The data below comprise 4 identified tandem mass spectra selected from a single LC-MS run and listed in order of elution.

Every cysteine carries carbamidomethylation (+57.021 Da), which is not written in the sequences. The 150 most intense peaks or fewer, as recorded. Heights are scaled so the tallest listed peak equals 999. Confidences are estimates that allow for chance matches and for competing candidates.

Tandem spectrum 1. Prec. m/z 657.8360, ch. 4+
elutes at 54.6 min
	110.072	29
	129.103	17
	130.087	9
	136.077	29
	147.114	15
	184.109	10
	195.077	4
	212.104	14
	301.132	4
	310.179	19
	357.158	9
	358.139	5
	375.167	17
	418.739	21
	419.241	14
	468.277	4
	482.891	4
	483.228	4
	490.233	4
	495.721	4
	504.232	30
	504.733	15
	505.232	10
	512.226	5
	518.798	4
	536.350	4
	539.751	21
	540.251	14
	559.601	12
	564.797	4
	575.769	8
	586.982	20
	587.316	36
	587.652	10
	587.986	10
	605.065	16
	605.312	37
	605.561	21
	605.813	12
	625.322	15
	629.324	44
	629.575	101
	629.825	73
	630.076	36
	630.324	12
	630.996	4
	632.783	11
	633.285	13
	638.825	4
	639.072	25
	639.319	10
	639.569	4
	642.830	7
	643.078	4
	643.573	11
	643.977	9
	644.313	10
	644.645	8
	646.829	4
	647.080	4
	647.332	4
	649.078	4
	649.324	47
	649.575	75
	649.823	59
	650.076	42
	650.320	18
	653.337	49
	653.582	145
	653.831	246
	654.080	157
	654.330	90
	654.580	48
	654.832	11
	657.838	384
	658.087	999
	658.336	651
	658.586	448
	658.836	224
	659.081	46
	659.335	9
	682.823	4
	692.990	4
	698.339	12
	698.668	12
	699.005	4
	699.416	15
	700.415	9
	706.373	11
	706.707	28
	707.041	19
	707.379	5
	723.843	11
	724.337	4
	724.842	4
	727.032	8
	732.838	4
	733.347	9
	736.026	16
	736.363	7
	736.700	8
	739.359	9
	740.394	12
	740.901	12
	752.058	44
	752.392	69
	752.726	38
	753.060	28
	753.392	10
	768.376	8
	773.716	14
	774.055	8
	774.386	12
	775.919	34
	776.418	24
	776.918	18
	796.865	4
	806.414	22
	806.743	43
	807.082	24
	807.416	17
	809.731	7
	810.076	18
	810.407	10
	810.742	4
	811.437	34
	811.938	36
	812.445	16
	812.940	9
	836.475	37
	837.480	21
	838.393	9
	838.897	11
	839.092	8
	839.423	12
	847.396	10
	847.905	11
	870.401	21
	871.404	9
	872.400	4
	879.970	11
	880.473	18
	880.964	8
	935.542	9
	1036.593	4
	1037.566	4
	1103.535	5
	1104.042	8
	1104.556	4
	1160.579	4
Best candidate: NPYHNLMHAADVTQTVHYLLYK [almost certain]
PTMs: none | Formula: C120H178N32O33S | Taxon: Homo sapiens
Fragment assignments:
  110.072 imm(H)
  129.103 y1-H2O
  130.087 y1-NH3
  136.077 imm(Y)
  147.114 y1
  184.109 a2
  195.077 b2-NH3
  212.104 b2
  310.179 y2
  357.158 b3-H2O
  358.139 b3-NH3
  375.167 b3
  418.739 y6(2+)
  419.241 y6(2+) isotope
  468.277 y7(2+)
  495.721 b8-NH3(2+)
  504.232 b8(2+)
  504.733 b8(2+) isotope
  505.232 b8(2+) 2nd isotope
  512.226 b4
  518.798 y8(2+)
  536.350 y4
  539.751 b9(2+)
  540.251 b9(2+) isotope
  586.982 y15(3+)
  587.316 y15(3+) isotope
  587.652 y15(3+) 2nd isotope
  587.986 y15(3+) 3rd isotope
  605.065 y20(4+)
  605.312 y20(4+) isotope
  605.561 y20(4+) 2nd isotope
  605.813 y20(4+) 3rd isotope
  629.324 y21(4+)
  629.575 y21(4+) isotope
  629.825 y21(4+) 2nd isotope
  630.076 y21(4+) 3rd isotope
  632.783 b11(2+)
  633.285 b11(2+) isotope
  643.977 b17(3+)
  644.313 b17(3+) isotope
  644.645 b17(3+) 2nd isotope
  653.337 p-H2O(4+)
  653.582 p-NH3(4+)
  653.831 p-NH3(4+) isotope
  654.080 p-NH3(4+) 2nd isotope
  654.330 p-NH3(4+) 3rd isotope
  657.838 p(4+)
  658.087 p(4+) isotope
  658.336 p(4+) 2nd isotope
  658.586 p(4+) 3rd isotope
  698.339 b18(3+)
  698.668 b18(3+) isotope
  699.005 b18(3+) 2nd isotope
  699.416 y5
  700.415 y5 isotope
  706.373 y18(3+)
  723.843 b13-H2O(2+)
  732.838 b13(2+)
  736.026 b19(3+)
  736.363 b19(3+) isotope
  736.700 b19(3+) 2nd isotope
  739.359 b6
  740.394 y12(2+)
  740.901 y12(2+) isotope
  752.058 y19(3+)
  752.392 y19(3+) isotope
  752.726 y19(3+) 2nd isotope
  753.060 y19(3+) 3rd isotope
  773.716 b20(3+)
  774.055 b20(3+) isotope
  774.386 b20(3+) 2nd isotope
  775.919 y13(2+)
  776.418 y13(2+) isotope
  776.918 y13(2+) 2nd isotope
  796.865 b14(2+)
  806.414 y20(3+)
  806.743 y20(3+) isotope
  807.082 y20(3+) 2nd isotope
  807.416 y20(3+) 3rd isotope
  811.437 y14(2+)
  811.938 y14(2+) isotope
  812.445 y14(2+) 2nd isotope
  812.940 y14(2+) 3rd isotope
  836.475 y6
  837.480 y6 isotope
  838.393 b15-H2O(2+)
  838.897 b15-H2O(2+) isotope
  847.396 b15(2+)
  870.401 b7
  871.404 b7 isotope
  872.400 b7 2nd isotope
  879.970 y15(2+)
  880.473 y15(2+) isotope
  935.542 y7
  1036.593 y8
  1103.535 b19(2+)
  1104.042 b19(2+) isotope

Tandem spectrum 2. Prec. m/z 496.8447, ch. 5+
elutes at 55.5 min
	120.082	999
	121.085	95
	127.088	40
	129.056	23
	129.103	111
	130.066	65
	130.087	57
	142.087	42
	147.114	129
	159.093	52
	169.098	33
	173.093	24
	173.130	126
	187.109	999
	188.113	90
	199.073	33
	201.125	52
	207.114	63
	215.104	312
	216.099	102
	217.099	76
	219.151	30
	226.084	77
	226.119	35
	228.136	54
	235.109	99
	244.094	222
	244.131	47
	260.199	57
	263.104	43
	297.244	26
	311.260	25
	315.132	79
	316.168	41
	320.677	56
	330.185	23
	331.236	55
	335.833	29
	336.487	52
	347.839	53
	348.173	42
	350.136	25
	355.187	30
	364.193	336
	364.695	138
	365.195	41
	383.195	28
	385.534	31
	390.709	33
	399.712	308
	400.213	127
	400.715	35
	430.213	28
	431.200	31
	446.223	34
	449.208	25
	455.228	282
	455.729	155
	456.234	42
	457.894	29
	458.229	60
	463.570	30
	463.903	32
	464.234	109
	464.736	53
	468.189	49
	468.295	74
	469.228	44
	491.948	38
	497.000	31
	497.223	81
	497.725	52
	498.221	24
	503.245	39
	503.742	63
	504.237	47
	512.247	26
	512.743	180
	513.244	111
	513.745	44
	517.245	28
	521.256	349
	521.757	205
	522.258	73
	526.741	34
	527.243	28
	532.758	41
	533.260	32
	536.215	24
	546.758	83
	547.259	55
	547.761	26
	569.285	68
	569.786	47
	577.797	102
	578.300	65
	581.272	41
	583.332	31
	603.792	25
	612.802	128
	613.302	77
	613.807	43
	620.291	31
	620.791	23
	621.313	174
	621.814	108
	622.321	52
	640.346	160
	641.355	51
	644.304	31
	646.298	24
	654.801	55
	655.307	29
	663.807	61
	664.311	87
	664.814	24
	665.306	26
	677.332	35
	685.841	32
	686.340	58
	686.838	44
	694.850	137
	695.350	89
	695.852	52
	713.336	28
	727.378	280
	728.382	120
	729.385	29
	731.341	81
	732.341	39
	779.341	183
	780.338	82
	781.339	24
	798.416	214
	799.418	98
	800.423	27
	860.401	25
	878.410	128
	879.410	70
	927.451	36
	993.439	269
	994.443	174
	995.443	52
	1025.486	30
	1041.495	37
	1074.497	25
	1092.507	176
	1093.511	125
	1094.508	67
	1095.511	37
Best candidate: DVDKWSFDVFSLNEASGDHALK [almost certain]
PTMs: none | Formula: C111H162N28O37 | Taxon: Homo sapiens
Fragment assignments:
  120.082 imm(F)
  121.085 imm(F) isotope
  129.103 y1-H2O
  130.087 y1-NH3
  147.114 y1
  159.093 imm(W)
  173.130 internal SL-CO
  187.109 a2
  188.113 a2 isotope
  201.125 internal SL
  207.114 internal SF-CO
  215.104 b2
  216.099 internal ASG
  217.099 internal SF-H2O
  226.084 internal NE-H2O
  228.136 internal LN
  235.109 internal SF
  244.094 internal NE
  244.131 internal DK
  260.199 y2
  263.104 internal FD
  315.132 internal NEA
  320.677 y6(2+)
  331.236 y3
  347.839 y10(3+)
  348.173 y10(3+) isotope
  350.136 internal SFD
  355.187 y7-H2O(2+)
  364.193 y7(2+)
  364.695 y7(2+) isotope
  365.195 y7(2+) 2nd isotope
  385.534 y11(3+)
  390.709 y8-H2O(2+)
  399.712 y8(2+)
  400.213 y8(2+) isotope
  400.715 y8(2+) 2nd isotope
  430.213 internal DKW
  431.200 b7-NH3(2+)
  449.208 internal SFDV
  455.228 y9-H2O(2+)
  455.729 y9-H2O(2+) isotope
  456.234 y9-H2O(2+) 2nd isotope
  458.229 b4
  463.570 y13(3+)
  463.903 y13(3+) isotope
  464.234 y9(2+)
  464.736 y9(2+) isotope
  468.295 y4
  512.247 y10-H2O(2+)
  512.743 y10-NH3(2+)
  513.244 y10-NH3(2+) isotope
  513.745 y10-NH3(2+) 2nd isotope
  517.245 internal DKWS
  521.256 y10(2+)
  521.757 y10(2+) isotope
  522.258 y10(2+) 2nd isotope
  536.215 internal WSFD
  546.758 b9(2+)
  547.259 b9(2+) isotope
  547.761 b9(2+) 2nd isotope
  569.285 y11-NH3(2+)
  569.786 y11-NH3(2+) isotope
  577.797 y11(2+)
  578.300 y11(2+) isotope
  612.802 y12-NH3(2+)
  613.302 y12-NH3(2+) isotope
  613.807 y12-NH3(2+) 2nd isotope
  620.291 b10(2+)
  620.791 b10(2+) isotope
  621.313 y12(2+)
  621.814 y12(2+) isotope
  622.321 y12(2+) 2nd isotope
  640.346 y6
  641.355 y6 isotope
  644.304 b5
  654.801 b11-H2O(2+)
  655.307 b11-H2O(2+) isotope
  663.807 b11(2+)
  664.311 b11(2+) isotope
  664.814 b11(2+) 2nd isotope
  685.841 y13-H2O(2+)
  686.340 y13-NH3(2+)
  686.838 y13-NH3(2+) isotope
  694.850 y13(2+)
  695.350 y13(2+) isotope
  695.852 y13(2+) 2nd isotope
  713.336 b6-H2O
  727.378 y7
  728.382 y7 isotope
  729.385 y7 2nd isotope
  731.341 b6
  732.341 b6 isotope
  798.416 y8
  799.418 y8 isotope
  800.423 y8 2nd isotope
  860.401 b7-H2O
  878.410 b7
  879.410 b7 isotope
  927.451 y9
  993.439 b8
  994.443 b8 isotope
  995.443 b8 2nd isotope
  1041.495 y10
  1074.497 b9-H2O
  1092.507 b9
  1093.511 b9 isotope
  1094.508 b9 2nd isotope
  1095.511 b9 3rd isotope

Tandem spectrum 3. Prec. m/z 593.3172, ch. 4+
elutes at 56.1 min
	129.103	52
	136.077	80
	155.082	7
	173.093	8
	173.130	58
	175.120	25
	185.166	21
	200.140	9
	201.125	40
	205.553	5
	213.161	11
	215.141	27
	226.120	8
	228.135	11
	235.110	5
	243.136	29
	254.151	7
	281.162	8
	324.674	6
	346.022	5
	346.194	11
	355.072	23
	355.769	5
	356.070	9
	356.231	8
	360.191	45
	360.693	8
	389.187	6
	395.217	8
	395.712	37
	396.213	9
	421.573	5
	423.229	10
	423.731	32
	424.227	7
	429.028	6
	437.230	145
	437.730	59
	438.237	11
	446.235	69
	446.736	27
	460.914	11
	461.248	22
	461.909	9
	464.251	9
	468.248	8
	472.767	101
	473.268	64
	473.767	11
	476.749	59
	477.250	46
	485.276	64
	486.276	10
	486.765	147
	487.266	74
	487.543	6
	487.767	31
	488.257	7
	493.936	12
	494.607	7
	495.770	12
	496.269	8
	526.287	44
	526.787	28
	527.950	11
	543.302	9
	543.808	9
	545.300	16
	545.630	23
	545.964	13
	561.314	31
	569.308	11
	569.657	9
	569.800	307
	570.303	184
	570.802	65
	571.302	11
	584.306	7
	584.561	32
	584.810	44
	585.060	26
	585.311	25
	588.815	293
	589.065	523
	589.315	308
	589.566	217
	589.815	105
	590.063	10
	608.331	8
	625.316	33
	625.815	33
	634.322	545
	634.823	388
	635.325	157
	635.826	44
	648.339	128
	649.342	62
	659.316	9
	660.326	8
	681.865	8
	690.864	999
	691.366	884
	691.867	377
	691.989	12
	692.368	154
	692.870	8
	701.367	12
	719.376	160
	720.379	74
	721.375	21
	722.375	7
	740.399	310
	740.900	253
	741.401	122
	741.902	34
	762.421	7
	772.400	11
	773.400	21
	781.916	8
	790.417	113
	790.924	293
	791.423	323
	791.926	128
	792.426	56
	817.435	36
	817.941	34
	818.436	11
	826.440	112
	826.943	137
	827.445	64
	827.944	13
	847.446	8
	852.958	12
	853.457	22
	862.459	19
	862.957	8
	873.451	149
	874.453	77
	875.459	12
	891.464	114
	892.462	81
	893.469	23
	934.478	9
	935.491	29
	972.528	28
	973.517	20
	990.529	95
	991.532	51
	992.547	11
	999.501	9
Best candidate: KNLEYAATVLESVYIDETRR [almost certain]
PTMs: none | Formula: C104H168N28O35 | Taxon: Homo sapiens
Fragment assignments:
  136.077 imm(Y)
  155.082 internal AT-H2O
  173.093 internal AT
  173.130 internal TV-CO
  175.120 y1
  185.166 internal VL-CO
  200.140 internal NL-CO
  201.125 internal TV
  213.161 internal VL
  215.141 internal LE-CO
  226.120 y5(3+)
  228.135 internal NL
  235.110 internal YA
  243.136 internal LE
  281.162 y4(2+)
  324.674 b5(2+)
  356.231 b3
  360.191 b6(2+)
  360.693 b6(2+) isotope
  395.217 y6(2+)
  395.712 b7(2+)
  396.213 b7(2+) isotope
  437.230 b8-H2O(2+)
  437.730 b8-H2O(2+) isotope
  446.235 b8(2+)
  446.736 b8(2+) isotope
  460.914 y11(3+)
  468.248 b4-NH3
  476.749 y7(2+)
  477.250 y7(2+) isotope
  485.276 b4
  486.276 b4 isotope
  486.765 b9-H2O(2+)
  487.266 b9-H2O(2+) isotope
  487.767 b9-H2O(2+) 2nd isotope
  493.936 y12(3+)
  495.770 b9(2+)
  496.269 b9(2+) isotope
  526.287 y8(2+)
  526.787 y8(2+) isotope
  543.302 y4-H2O
  561.314 y4
  569.800 y9(2+)
  570.303 y9(2+) isotope
  570.802 y9(2+) 2nd isotope
  571.302 y9(2+) 3rd isotope
  588.815 p-H2O(4+)
  589.065 p-NH3(4+)
  589.315 p-NH3(4+) isotope
  589.566 p-NH3(4+) 2nd isotope
  589.815 p-NH3(4+) 3rd isotope
  625.316 y10-H2O(2+)
  625.815 y10-H2O(2+) isotope
  634.322 y10(2+)
  634.823 y10(2+) isotope
  635.325 y10(2+) 2nd isotope
  635.826 y10(2+) 3rd isotope
  648.339 b5
  649.342 b5 isotope
  659.316 y5-NH3
  681.865 y11-H2O(2+)
  690.864 y11(2+)
  691.366 y11(2+) isotope
  691.867 y11(2+) 2nd isotope
  692.368 y11(2+) 3rd isotope
  701.367 b6-H2O
  719.376 b6
  720.379 b6 isotope
  740.399 y12(2+)
  740.900 y12(2+) isotope
  741.401 y12(2+) 2nd isotope
  741.902 y12(2+) 3rd isotope
  762.421 a7
  772.400 b7-H2O
  781.916 y13-H2O(2+)
  790.417 b7
  790.924 y13(2+)
  791.423 b14(2+)
  791.926 b14(2+) isotope
  792.426 b14(2+) 2nd isotope
  817.435 y14-H2O(2+)
  817.941 y14-H2O(2+) isotope
  818.436 y14-H2O(2+) 2nd isotope
  826.440 y14(2+)
  826.943 y14(2+) isotope
  827.445 y14(2+) 2nd isotope
  827.944 y14(2+) 3rd isotope
  852.958 y15-H2O(2+)
  853.457 y15-H2O(2+) isotope
  873.451 b8-H2O
  874.453 b8-H2O isotope
  875.459 b8-H2O 2nd isotope
  891.464 b8
  892.462 b8 isotope
  893.469 b8 2nd isotope
  934.478 y7-H2O
  972.528 b9-H2O
  990.529 b9
  991.532 b9 isotope
  999.501 y17-NH3(2+)

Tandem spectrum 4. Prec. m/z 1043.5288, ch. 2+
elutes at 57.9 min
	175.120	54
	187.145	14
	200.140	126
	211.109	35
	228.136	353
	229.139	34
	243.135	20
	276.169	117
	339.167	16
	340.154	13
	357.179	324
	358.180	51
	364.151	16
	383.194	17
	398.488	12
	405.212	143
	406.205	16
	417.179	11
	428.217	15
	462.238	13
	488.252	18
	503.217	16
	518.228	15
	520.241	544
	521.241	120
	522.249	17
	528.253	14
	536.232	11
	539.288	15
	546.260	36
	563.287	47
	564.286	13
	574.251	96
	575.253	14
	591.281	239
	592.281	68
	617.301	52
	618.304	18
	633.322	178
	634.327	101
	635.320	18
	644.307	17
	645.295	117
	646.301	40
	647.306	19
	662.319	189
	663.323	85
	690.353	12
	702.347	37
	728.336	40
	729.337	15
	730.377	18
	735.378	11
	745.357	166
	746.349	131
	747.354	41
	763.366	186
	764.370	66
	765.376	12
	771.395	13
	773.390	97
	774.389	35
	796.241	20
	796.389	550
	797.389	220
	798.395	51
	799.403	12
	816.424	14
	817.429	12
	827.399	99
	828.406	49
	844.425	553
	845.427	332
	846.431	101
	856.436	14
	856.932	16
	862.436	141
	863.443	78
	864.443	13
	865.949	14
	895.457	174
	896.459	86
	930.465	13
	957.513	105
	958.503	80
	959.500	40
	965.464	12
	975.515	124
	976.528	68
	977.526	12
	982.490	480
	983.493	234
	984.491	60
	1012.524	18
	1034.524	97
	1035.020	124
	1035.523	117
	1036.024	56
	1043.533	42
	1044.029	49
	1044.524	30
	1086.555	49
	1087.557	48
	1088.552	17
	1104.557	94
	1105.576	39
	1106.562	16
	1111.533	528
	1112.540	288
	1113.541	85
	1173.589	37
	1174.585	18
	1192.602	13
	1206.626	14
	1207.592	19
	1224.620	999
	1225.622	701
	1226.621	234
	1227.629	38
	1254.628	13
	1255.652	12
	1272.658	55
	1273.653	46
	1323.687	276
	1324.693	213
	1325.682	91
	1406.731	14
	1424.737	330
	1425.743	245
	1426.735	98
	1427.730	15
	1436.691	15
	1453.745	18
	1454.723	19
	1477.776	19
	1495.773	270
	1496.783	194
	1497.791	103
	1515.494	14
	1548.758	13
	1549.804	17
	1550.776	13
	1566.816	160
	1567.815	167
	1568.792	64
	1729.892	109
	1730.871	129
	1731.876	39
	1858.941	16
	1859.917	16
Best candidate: NLEYAATVLESVYIDETR [almost certain]
PTMs: none | Formula: C92H144N22O33 | Taxon: Homo sapiens
Fragment assignments:
  175.120 y1
  200.140 a2
  211.109 b2-NH3
  228.136 b2
  229.139 b2 isotope
  243.135 internal LE
  276.169 y2
  339.167 b3-H2O
  340.154 b3-NH3
  357.179 b3
  358.180 b3 isotope
  364.151 internal EYA
  405.212 y3
  503.217 b4-NH3
  520.241 b4
  521.241 b4 isotope
  522.249 b4 2nd isotope
  563.287 a5
  564.286 a5 isotope
  574.251 b5-NH3
  575.253 b5-NH3 isotope
  591.281 b5
  592.281 b5 isotope
  633.322 y5
  634.327 a6
  644.307 b6-H2O
  645.295 b6-NH3
  646.301 b6-NH3 isotope
  647.306 b6-NH3 2nd isotope
  662.319 b6
  663.323 b6 isotope
  745.357 b7-H2O
  763.366 b7
  764.370 b7 isotope
  765.376 b7 2nd isotope
  796.389 y6
  797.389 y6 isotope
  798.395 y6 2nd isotope
  799.403 y6 3rd isotope
  844.425 b8-H2O
  845.427 b8-H2O isotope
  846.431 b8-H2O 2nd isotope
  856.436 y15-H2O(2+)
  856.932 y15-NH3(2+)
  862.436 b8
  863.443 b8 isotope
  864.443 b8 2nd isotope
  895.457 y7
  896.459 y7 isotope
  957.513 b9-H2O
  958.503 b9-NH3
  959.500 b9-NH3 isotope
  965.464 y8-NH3
  975.515 b9
  982.490 y8
  983.493 y8 isotope
  984.491 y8 2nd isotope
  1034.524 p-H2O(2+)
  1035.020 p-H2O(2+) isotope
  1035.523 p-H2O(2+) 2nd isotope
  1036.024 p-H2O(2+) 3rd isotope
  1043.533 p(2+)
  1044.029 p(2+) isotope
  1044.524 p(2+) 2nd isotope
  1086.555 b10-H2O
  1087.557 b10-H2O isotope
  1088.552 b10-H2O 2nd isotope
  1104.557 b10
  1111.533 y9
  1112.540 y9 isotope
  1113.541 y9 2nd isotope
  1173.589 b11-H2O
  1174.585 b11-H2O isotope
  1207.592 y10-NH3
  1224.620 y10
  1225.622 y10 isotope
  1226.621 y10 2nd isotope
  1227.629 y10 3rd isotope
  1272.658 b12-H2O
  1273.653 b12-H2O isotope
  1323.687 y11
  1324.693 y11 isotope
  1406.731 y12-H2O
  1424.737 y12
  1425.743 y12 isotope
  1426.735 y12 2nd isotope
  1427.730 y12 3rd isotope
  1436.691 b13-NH3
  1495.773 y13
  1496.783 y13 isotope
  1497.791 y13 2nd isotope
  1566.816 b14
  1567.815 b14 isotope

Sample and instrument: Taxonomy: Homo sapiens. The protease here was trypsin. Fragmentation = HCD.